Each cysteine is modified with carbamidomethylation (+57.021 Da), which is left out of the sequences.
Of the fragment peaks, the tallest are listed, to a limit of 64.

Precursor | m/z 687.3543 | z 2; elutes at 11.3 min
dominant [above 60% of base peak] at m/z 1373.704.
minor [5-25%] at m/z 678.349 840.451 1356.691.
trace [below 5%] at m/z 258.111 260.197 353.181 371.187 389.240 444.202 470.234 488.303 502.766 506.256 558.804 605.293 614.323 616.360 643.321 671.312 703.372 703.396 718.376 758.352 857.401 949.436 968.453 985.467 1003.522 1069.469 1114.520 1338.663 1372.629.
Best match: EQLYHSQVELK
Assignment confidence: firm, 99%
Mods: none
Formula: C61H96N16O20
Mass error: -3.4 ppm
Cleavages seen: 8 of 10
Observed mass: 1372.694 Da
Matched peaks:
prec	1373.704
prec-18^2+	678.349
y7	840.451
y6	703.396
y9^2+	558.804
b2	258.111
y2	260.197
b8	985.467
y8	1003.522
y4	488.303
b5	671.312
b3	371.187
b9	1114.520
y3	389.240
a5	643.321
y5	616.360
b3-18	353.181
b10-18^2+	605.293
y10-17^2+	614.323
b8-17	968.453
b6	758.352

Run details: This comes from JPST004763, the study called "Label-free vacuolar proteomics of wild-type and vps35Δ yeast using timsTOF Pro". The biological source of the sample is Saccharomyces cerevisiae. The peptides result from digestion with trypsin. Measured on timsTOF Pro.